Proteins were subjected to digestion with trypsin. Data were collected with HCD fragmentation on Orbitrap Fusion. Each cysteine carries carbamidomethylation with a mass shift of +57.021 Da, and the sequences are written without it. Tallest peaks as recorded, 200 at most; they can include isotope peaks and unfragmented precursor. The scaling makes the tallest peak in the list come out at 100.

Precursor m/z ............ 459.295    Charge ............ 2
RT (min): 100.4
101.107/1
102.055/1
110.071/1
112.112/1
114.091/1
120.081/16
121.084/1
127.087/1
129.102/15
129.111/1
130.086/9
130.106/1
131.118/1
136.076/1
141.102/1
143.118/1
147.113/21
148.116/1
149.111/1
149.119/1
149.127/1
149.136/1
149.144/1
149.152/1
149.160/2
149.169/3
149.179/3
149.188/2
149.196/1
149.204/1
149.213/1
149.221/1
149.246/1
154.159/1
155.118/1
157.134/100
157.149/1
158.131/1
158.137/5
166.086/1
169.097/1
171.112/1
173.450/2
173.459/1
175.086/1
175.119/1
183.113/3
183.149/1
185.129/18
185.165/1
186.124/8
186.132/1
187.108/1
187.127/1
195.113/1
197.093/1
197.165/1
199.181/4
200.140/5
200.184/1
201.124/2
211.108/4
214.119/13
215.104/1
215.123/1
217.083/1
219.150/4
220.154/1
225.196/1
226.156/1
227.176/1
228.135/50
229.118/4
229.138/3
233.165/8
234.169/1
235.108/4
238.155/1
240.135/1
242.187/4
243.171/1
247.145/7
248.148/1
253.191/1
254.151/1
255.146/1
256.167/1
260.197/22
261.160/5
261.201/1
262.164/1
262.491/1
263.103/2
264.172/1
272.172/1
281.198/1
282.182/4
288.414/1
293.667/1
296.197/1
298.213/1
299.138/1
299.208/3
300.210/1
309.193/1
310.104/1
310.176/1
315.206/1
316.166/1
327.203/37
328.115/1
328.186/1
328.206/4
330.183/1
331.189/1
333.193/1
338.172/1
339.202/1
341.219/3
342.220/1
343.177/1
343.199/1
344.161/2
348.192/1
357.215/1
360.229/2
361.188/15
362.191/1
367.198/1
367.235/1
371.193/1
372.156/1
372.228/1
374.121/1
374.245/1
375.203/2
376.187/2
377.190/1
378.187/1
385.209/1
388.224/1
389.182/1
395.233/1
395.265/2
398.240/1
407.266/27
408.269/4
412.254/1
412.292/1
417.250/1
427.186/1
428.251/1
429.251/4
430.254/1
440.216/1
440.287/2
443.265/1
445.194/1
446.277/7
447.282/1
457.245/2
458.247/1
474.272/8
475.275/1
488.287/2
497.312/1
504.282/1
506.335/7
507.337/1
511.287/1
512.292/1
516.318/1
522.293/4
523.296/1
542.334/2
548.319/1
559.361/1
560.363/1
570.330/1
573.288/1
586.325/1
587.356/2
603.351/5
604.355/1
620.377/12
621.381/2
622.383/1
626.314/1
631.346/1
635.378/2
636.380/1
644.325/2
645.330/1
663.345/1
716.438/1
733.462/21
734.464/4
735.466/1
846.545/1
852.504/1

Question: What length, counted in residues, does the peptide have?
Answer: 8 amino acid residues.

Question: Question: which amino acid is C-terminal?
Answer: K, that is, lysine.

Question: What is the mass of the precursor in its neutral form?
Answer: The neutral mass is 916.575 Da, from (m/z − 1.00728) × 2.

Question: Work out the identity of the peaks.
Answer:
m/z 101.107: imm. K
m/z 120.081: imm. F
m/z 121.084: imm. F M+1
m/z 129.102: y1-H2O
m/z 130.086: y1-NH3
m/z 130.106: y1-H2O M+1
m/z 147.113: y1
m/z 148.116: y1 M+1
m/z 157.134: a2
m/z 158.137: a2 M+1
m/z 185.129: b2
m/z 186.124: int NV-CO
m/z 186.132: b2 M+1
m/z 187.127: int NV-CO M+1
m/z 199.181: int IL-CO
m/z 200.140: int LN-CO
m/z 200.184: int IL-CO M+1
m/z 214.119: int NV
m/z 215.123: int NV M+1
m/z 219.150: int VF-CO
m/z 220.154: int VF-CO M+1
m/z 227.176: int IL
m/z 228.135: int LN
m/z 229.138: int LN M+1
m/z 233.165: int FL-CO
m/z 234.169: int FL-CO M+1
m/z 242.187: y2-H2O
m/z 243.171: y2-NH3
m/z 247.145: int VF
m/z 248.148: int VF M+1
m/z 260.197: y2
m/z 261.160: int FL
m/z 261.201: y2 M+1
m/z 262.164: int FL M+1
m/z 298.213: b3
m/z 327.203: int LNV
m/z 328.206: int LNV M+1
m/z 341.219: int ILN
m/z 342.220: int ILN M+1
m/z 360.229: int VFL
m/z 361.188: int NVF
m/z 362.191: int NVF M+1
m/z 367.235: y6^2
m/z 395.233: b4-NH3
m/z 407.266: y3
m/z 408.269: y3 M+1
m/z 412.254: b4
m/z 440.287: int ILNV
m/z 474.272: int LNVF
m/z 475.275: int LNVF M+1
m/z 506.335: y4
m/z 507.337: y4 M+1
m/z 603.351: y5-NH3
m/z 604.355: y5-NH3 M+1
m/z 620.377: y5
m/z 621.381: y5 M+1
m/z 622.383: y5 M+2
m/z 716.438: y6-NH3
m/z 733.462: y6
m/z 734.464: y6 M+1
m/z 735.466: y6 M+2
m/z 846.545: y7

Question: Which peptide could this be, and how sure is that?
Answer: AILNVFLK (0.99)